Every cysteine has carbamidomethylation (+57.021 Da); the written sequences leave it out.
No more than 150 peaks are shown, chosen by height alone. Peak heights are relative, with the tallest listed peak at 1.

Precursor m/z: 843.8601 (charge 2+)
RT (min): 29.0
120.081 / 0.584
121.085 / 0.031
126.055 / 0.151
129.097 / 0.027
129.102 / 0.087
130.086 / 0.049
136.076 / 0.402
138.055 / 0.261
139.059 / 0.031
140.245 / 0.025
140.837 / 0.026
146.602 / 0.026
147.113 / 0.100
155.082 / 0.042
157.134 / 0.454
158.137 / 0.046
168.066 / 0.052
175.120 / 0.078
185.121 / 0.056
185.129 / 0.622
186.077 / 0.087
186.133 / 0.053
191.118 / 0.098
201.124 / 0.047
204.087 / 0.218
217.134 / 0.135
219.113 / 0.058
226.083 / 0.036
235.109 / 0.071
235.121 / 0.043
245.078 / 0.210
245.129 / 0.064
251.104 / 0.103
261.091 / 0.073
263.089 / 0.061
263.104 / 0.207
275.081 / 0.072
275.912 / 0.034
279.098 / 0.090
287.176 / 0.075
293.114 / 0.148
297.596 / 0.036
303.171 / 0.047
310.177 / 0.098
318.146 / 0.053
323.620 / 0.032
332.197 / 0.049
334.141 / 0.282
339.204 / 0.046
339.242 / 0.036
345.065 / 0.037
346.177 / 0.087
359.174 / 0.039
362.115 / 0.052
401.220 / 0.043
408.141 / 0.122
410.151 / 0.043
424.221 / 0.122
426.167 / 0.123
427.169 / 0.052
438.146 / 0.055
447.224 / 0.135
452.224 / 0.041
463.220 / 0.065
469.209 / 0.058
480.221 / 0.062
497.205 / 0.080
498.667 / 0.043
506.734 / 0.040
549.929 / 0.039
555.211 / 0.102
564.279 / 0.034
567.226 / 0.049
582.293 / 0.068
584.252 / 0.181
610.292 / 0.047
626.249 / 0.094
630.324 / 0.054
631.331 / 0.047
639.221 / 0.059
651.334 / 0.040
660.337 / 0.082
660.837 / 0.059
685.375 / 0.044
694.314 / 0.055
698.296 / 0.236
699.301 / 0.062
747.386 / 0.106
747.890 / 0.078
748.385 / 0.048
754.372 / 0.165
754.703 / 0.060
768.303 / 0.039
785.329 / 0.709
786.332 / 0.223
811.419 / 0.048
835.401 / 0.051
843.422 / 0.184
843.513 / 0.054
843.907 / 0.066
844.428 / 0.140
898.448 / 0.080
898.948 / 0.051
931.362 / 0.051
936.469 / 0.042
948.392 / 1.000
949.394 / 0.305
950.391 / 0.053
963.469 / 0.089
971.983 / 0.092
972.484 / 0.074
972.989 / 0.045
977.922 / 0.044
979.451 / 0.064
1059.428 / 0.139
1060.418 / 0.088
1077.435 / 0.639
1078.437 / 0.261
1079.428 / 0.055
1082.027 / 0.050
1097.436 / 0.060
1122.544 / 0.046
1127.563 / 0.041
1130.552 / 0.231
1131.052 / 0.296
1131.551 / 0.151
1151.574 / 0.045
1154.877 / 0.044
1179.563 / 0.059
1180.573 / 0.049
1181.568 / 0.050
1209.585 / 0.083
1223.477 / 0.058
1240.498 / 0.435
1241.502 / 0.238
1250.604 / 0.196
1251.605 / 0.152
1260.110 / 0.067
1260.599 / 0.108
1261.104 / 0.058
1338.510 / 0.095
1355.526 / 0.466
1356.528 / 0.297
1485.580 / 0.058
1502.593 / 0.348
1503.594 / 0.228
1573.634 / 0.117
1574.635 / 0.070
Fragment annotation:
  948.39 y(7)
  785.33 y(6)
  1077.44 y(8)
  185.13 b(2)
  120.08 immonium F
  1355.53 y(10)
  157.13 a(2)
  1240.50 y(9)
  136.08 immonium Y
  1502.59 y(11)
  949.39 y(7) M+1
  1356.53 y(10) M+1
  334.14 int(AFD)
  1078.44 y(8) M+1
  1241.50 y(9) M+1
  698.30 y(5)
  1503.59 y(11) M+1
  786.33 y(6) M+1
  263.10 int(FD)
  584.25 y(4)
  293.11 int(YE)
  1059.43 y(8)-H2O
  447.22 b(4)
  426.17 int(FDY)
  408.14 int(DYE)
  424.22 y(3)
  1573.63 y(12)
  251.10 int(YS)
  555.21 int(FDYE)
  147.11 y(1)
  191.12 int(AF-CO)
  310.18 y(2)
  1338.51 y(10)-NH3
  279.10 int(DY)
  1060.42 y(8)-NH3
  129.10 y(1)-H2O
  497.21 int(AFDY)
  275.08 int(NC)
  235.11 int(FD-CO)
  1574.64 y(12) M+1
  582.29 a(5)
  699.30 y(5) M+1
  219.11 int(AF)
  1223.48 y(9)-NH3
  1485.58 y(11)-NH3
  438.15 int(CNY)
  950.39 y(7) M+2
  186.13 b(2) M+1
  427.17 int(FDY) M+1
  362.12 int(SNC)
  931.36 y(7)-NH3
  130.09 y(1)-NH3
  567.23 y(4)-NH3
  332.20 b(3)
  610.29 b(5)
  158.14 a(2) M+1
  768.30 y(6)-NH3
  121.09 immonium F M+1
Putative peptide: IAFDYEYSNCNYK (99%)
Molecular formula: C76H103N17O25S; Calculated monoisotopic mass: 1685.7032 Da; Intensity explained: 62%; Backbone bonds with an ion: 12 of 12; Source protein: Histone-lysine N-methyltransferase SETD5 (SETD5, Q9C0A6); Position in protein: 387-399; Protein's organism: Homo sapiens; Observed mass: 1685.706 Da

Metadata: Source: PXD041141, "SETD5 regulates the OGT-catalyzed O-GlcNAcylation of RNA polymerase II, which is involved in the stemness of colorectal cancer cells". Source species: Homo sapiens. Recorded for this sample: strain: HEK293T; material: cells, anti-FLAG immunoprecipitate (SETD5 gel band); genotype: Flag-SETD5 and OGT overexpression; treatment: Thiamet-G (OGA inhibitor); extract: anti-FLAG immunoprecipitation, in-gel tryptic digest. Enzyme: trypsin. Instrument: Orbitrap Fusion Lumos; fragmentation: HCD.